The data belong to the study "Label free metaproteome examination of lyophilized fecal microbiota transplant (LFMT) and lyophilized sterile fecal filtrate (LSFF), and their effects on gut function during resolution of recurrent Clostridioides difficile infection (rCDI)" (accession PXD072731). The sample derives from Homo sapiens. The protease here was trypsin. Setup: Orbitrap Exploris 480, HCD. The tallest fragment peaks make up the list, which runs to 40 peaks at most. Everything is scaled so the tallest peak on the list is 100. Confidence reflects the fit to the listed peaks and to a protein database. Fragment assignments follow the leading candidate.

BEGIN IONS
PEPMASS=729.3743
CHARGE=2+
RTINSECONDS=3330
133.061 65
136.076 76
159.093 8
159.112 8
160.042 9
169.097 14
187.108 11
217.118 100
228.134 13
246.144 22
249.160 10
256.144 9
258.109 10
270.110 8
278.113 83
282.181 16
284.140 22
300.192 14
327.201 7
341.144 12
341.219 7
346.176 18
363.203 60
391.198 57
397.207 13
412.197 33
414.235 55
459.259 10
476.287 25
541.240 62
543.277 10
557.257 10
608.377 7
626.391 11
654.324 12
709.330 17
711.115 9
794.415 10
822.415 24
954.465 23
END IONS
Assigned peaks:
* 133.061 = y1
* 246.144 = y2
* 414.235 = y4
* 543.277 = y5
* 954.465 = y8
* 278.113 = b3
* 391.198 = b4
* 228.134 = y2-H2O
* 397.207 = y4-NH3
* 363.203 = a4
* 169.097 = int(PA)
* 256.144 = int(PW-CO)
* 258.109 = int(QE)
* 282.181 = int(PAL)
* 284.140 = int(PW)
* 412.197 = int(PWQ)
* 541.240 = int(PWQE)
* 709.330 = int(PWQEPA)
* 136.076 = Y immonium
* 159.093 = W immonium
Putative peptide: GGYILPWQEPALN, firm
PTMs: none
Molecular formula: C69H100N16O19
Matched intensity: 67%
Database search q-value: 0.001
Organism: Homo sapiens
Neutral mass: 1456.734 Da
Stretches of unproven order: G1-Y3, P6-Q8, P10-A11